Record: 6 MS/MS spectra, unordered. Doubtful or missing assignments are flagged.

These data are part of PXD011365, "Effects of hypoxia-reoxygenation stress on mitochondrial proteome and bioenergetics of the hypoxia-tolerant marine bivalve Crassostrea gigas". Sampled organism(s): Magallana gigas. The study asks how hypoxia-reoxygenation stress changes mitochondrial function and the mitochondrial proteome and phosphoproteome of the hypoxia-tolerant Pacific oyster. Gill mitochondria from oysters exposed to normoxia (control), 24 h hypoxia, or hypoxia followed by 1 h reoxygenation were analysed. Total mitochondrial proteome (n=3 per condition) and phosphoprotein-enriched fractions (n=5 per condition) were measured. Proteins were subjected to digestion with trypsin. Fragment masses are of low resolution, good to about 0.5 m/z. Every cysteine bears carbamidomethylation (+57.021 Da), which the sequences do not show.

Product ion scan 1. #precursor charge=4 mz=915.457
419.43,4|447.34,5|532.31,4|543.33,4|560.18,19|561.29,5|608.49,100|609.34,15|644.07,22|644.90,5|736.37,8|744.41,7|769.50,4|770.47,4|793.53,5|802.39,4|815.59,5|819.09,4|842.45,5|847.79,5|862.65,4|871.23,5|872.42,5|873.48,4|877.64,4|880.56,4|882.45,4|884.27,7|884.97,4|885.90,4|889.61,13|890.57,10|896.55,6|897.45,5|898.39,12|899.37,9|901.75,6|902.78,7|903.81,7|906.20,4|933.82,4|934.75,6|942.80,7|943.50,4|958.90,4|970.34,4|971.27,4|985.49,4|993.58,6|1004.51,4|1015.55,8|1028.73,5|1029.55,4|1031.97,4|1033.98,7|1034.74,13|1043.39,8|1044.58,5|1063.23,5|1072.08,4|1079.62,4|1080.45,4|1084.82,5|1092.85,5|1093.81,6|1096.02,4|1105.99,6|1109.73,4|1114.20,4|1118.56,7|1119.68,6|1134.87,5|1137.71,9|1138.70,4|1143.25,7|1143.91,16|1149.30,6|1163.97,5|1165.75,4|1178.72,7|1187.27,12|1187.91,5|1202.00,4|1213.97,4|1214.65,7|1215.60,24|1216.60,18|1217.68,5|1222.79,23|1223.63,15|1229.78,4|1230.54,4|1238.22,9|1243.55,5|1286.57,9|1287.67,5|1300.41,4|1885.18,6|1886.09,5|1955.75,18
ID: LFDAIPSPYDNQIQAENANN[+0.9840]GVAPPDLSYVVLGR
Confidence in the match: 70%
Next best: LFDAIPSPYDNQIQAENAN[+0.9840]NGVAPPDLSYVVLGR - 15%
Explained peaks (first sequence): 543.33: y5, 560.18: b5, 561.29: b5 isotope, 608.49: y11(2+), 644.07: y12(2+), 744.41: b7, 889.61: y8-NH3, 958.90: b17(2+), 993.58: y19(2+), 1118.56: y10, 1137.71: b21(2+), 1187.27: b22(2+), 1215.60: y11, 1216.60: y11 isotope, 1222.79: b23(2+), 1286.57: y12, 1287.67: y12 isotope

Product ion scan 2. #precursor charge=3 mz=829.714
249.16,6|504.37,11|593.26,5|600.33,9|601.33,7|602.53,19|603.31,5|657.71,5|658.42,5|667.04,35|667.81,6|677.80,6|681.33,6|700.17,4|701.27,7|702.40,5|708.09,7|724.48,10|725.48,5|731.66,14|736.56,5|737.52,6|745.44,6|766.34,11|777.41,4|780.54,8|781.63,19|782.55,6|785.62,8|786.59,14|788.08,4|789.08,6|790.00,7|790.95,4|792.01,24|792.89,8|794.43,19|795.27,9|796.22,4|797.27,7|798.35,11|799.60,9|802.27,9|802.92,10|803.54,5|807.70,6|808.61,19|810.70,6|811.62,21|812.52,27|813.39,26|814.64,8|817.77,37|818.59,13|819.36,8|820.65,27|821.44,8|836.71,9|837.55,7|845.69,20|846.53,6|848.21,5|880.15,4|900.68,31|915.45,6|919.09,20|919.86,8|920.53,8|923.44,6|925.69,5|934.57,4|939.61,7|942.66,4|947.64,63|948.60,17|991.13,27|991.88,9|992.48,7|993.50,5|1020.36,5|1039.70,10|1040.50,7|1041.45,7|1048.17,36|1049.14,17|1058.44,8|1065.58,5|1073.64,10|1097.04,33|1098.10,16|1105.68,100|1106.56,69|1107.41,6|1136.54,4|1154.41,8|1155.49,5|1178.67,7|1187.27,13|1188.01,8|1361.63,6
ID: IYDNSGFQNDEPVPREPM[+15.9949]YAK with an M+1 precursor
Confidence in the match: 95%
Next best: -
Mods: oxidation on M18; Elemental formula: C109H160N28O37S; Backbone bonds with an ion: 12 of 20; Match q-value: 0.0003; Residues whose order the peaks leave open: P12-V13, P14-K21
Explained peaks: 249.16: a2, 504.37: y8(2+), 593.26: b5, 602.53: y10(2+), 667.04: y11(2+), 724.48: y12(2+), 781.63: y13(2+), 792.01: y20(3+), 797.27: b7, 845.69: y14(2+), 919.09: y15(2+), 947.64: y16(2+), 991.13: y17(2+), 1048.17: y18(2+), 1105.68: y19(2+), 1154.41: b10, 1155.49: b10 isotope, 1187.27: y20(2+)

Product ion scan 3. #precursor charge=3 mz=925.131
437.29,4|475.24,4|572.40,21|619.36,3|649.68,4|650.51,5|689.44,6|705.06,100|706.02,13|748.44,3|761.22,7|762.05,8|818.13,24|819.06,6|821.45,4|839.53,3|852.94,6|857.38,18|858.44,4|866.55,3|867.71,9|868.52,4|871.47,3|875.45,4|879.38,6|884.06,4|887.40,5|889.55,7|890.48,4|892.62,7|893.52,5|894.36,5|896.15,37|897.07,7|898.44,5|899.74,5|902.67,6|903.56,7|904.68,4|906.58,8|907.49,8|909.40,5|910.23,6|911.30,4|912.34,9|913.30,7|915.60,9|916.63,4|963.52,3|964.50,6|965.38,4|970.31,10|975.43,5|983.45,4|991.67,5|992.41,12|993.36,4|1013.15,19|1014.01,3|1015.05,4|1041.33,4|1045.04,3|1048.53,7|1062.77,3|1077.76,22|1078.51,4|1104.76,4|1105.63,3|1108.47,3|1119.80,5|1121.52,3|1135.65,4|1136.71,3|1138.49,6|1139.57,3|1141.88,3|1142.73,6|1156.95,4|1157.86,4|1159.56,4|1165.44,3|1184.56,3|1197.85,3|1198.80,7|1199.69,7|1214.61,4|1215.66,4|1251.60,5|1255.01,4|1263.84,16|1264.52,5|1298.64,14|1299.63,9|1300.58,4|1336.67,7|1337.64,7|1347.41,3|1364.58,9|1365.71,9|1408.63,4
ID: FVENEEYAGVIIPPAPPKPDFEASR with an M+1 precursor
Confidence in the match: 65%
Next best: FVEN[+0.9840]EEYAGVIIPPAPPKPDFEASR - 25%
Protein: Sorting nexin (CGI_10006896, K1PEW1)
Explained peaks (first sequence): 572.40: y10(2+), 619.36: b5, 705.06: y13(2+), 748.44: b6, 818.13: y15(2+), 821.45: y7, 867.71: y16(2+), 896.15: y17(2+), 912.34: b17(2+), 1013.15: y19(2+), 1077.76: y20(2+), 1138.49: b10, 1139.57: b10 isotope, 1214.61: y11, 1251.60: b11, 1263.84: y23(2+), 1364.58: b12, 1365.71: b12 isotope, 1408.63: y13

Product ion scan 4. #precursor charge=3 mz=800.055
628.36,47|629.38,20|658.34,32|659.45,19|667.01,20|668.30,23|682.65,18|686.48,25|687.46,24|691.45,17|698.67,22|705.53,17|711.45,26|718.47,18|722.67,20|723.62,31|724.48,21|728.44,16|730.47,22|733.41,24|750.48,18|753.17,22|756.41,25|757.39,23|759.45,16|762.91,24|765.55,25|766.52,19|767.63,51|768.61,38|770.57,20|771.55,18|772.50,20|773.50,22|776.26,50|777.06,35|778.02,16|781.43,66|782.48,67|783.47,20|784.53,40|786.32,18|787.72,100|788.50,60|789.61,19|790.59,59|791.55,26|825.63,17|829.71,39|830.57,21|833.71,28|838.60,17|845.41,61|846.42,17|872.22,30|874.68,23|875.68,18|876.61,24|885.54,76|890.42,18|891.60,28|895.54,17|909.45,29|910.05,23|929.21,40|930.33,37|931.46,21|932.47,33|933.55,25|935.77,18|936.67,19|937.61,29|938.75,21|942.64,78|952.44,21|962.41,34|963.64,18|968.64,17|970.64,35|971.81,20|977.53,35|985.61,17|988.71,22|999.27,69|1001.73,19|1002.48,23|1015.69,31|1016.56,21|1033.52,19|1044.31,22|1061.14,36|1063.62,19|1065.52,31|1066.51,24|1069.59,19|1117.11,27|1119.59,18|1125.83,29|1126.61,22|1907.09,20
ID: IYDESGSSLIGELTSGCPSPSLK with an M+1 precursor
Confidence in the match: 90%
Next best: -
Mods: only the fixed ones; Elemental formula: C102H165N25O39S; Backbone bonds with an ion: 10 of 22; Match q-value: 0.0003; Residues whose order the peaks leave open: I1-Y2, D3-S5, G6-L9, G11-L13, G16-C17, P18-S19, P20-S21, L22-K23
Explained peaks: 628.36: y6, 629.38: y6 isotope, 667.01: y13(2+), 723.62: y14(2+), 733.41: b14(2+), 845.41: y8, 846.42: y8 isotope, 876.61: b17-H2O(2+), 885.54: b17(2+), 895.54: y18(2+), 932.47: y9, 952.44: b9, 968.64: b19-H2O(2+), 977.53: b19(2+), 1033.52: y10, 1061.14: y21(2+), 1065.52: b10, 1066.51: b10 isotope, 1069.59: b21(2+)

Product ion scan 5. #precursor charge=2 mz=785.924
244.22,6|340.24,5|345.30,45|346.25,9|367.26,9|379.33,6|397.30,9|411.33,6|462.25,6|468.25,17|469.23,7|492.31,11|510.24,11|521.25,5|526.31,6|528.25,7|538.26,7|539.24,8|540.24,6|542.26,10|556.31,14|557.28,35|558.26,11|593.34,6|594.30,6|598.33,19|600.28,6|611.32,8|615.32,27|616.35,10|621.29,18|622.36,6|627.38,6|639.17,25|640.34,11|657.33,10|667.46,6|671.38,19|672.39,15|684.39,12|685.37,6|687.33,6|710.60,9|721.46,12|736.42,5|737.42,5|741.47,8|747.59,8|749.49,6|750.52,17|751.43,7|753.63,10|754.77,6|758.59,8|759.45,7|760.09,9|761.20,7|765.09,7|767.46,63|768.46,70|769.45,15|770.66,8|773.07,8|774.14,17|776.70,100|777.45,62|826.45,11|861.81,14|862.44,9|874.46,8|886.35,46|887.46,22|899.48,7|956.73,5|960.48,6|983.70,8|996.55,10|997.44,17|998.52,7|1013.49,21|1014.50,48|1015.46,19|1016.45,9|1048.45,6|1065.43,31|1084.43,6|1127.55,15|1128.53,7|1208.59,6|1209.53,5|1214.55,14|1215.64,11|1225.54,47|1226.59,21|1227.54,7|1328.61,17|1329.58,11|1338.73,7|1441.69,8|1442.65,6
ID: KLNSLQTNNPDLGR with an M+1 precursor
Confidence in the match: 99%
Next best: -
Mods: none; Elemental formula: C65H112N22O23; Backbone bonds with an ion: 10 of 13; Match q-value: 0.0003; Protein: Heat shock protein 75 kDa, mitochondrial (CGI_10024309, K1QDN1); Residues whose order the peaks leave open: T7-N8, P10-D11, G13-R14
Explained peaks: 345.30: y3, 528.25: a5, 538.26: b5-H2O, 556.31: b5, 557.28: y5, 558.26: y5 isotope, 667.46: b6-NH3, 671.38: y6, 684.39: b6, 685.37: b6 isotope, 721.46: y13(2+), 767.46: b7-H2O, 776.70: p-H2O(2+), 886.35: y8, 887.46: y8 isotope, 899.48: b8, 996.55: b9-NH3 or y9-H2O, 997.44: y9-NH3, 998.52: y9-NH3 isotope, 1013.49: b9, 1014.50: y9, 1015.46: y9 isotope, 1127.55: y10, 1128.53: y10 isotope, 1208.59: b11-NH3, 1209.53: b11-NH3 isotope, 1214.55: y11, 1215.64: y11 isotope, 1225.54: b11, 1226.59: b11 isotope, 1328.61: y12, 1329.58: y12 isotope, 1338.73: b12, 1441.69: y13, 1442.65: y13 isotope

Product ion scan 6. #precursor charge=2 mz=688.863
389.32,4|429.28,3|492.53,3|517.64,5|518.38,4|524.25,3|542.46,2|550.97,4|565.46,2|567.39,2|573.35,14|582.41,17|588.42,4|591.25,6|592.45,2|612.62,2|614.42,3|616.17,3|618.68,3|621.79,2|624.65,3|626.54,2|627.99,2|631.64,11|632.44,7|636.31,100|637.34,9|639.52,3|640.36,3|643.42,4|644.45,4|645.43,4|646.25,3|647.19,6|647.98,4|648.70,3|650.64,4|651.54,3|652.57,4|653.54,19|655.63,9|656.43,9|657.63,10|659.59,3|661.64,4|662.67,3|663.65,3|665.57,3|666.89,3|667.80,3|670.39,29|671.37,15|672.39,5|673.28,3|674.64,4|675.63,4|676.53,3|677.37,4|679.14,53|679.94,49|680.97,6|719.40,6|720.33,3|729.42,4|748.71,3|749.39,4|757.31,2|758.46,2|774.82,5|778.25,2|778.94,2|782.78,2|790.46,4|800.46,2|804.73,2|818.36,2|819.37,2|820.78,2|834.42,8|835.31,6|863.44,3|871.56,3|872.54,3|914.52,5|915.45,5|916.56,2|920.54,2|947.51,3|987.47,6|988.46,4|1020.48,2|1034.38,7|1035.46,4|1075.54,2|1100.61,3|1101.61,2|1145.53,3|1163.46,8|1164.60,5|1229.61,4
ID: IVESIDKSDLEK with an M+1 precursor
Confidence in the match: 90%
Next best: -
Mods: none; Elemental formula: C59H102N14O23; Backbone bonds with an ion: 10 of 11; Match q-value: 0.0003; Residues whose order the peaks leave open: E3-S4
Explained peaks: 429.28: b4, 524.25: b5-H2O, 573.35: y5-H2O or y10-H2O(2+), 582.41: y10(2+), 591.25: y5, 631.64: y11(2+), 679.14: p-H2O(2+), 719.40: y6, 720.33: y6 isotope, 834.42: y7, 872.54: b8, 947.51: y8, 987.47: b9, 988.46: b9 isotope, 1100.61: b10, 1145.53: y10-H2O, 1163.46: y10, 1164.60: y10 isotope, 1229.61: b11